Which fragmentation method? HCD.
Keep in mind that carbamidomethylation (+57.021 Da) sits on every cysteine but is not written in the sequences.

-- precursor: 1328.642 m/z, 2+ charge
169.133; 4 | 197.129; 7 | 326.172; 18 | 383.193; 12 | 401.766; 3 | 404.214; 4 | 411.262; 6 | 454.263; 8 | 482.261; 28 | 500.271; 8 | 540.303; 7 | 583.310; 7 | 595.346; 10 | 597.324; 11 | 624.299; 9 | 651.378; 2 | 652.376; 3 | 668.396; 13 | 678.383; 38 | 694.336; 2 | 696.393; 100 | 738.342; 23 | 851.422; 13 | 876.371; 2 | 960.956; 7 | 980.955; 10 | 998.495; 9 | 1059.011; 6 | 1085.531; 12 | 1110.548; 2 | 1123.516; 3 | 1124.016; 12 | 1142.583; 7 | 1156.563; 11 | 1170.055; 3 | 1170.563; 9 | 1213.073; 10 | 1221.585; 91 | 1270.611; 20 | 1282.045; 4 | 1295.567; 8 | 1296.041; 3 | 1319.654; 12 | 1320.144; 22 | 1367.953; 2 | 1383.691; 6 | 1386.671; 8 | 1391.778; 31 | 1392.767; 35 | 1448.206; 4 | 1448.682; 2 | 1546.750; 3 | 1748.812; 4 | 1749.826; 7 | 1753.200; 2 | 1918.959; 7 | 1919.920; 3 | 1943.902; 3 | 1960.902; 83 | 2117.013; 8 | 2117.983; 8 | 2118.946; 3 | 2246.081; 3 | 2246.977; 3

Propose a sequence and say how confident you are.
LTPVEGVPDSDYINASFINGYQEK (99%)

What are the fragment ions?
404.214 (y3), 624.299 (y5), 738.342 (y6), 851.422 (y7), 998.495 (y8), 1085.531 (y9), 1156.563 (y10), 1270.611 (y11), 1383.691 (y12), 1546.750 (y13), 1748.812 (y15), 1960.902 (y17), 980.955 (y17^2), 2117.013 (y19), 1059.011 (y19^2), 1123.516 (y20^2), 1221.585 (y22^2), 411.262 (b4), 540.303 (b5), 597.324 (b6), 696.393 (b7), 1110.548 (b11), 1386.671 (b13), 1918.959 (b18), 1213.073 (y22-17^2), 197.129 (b2-18), 678.383 (b7-18), 668.396 (a7), 1319.654 (precursor-18^2), 1320.144 (precursor-17^2), 326.172 (int PVE), 383.193 (int PVEG), 482.261 (int PVEGV), 1749.826 (y15 iso1)

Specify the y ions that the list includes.
y3, y5, y6, y7, y8, y9, y10, y11, y12, y13, y15, y17, y19, y20 and y22.

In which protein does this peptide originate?
Receptor-type tyrosine-protein phosphatase alpha (PTPRA, P18433), residues 284 to 307.

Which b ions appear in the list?
b4, b5, b6, b7, b11, b13 and b18.

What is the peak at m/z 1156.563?
At m/z 1156.563: y10, corresponding to the last 10 residues (ASFINGYQEK), charge 1+.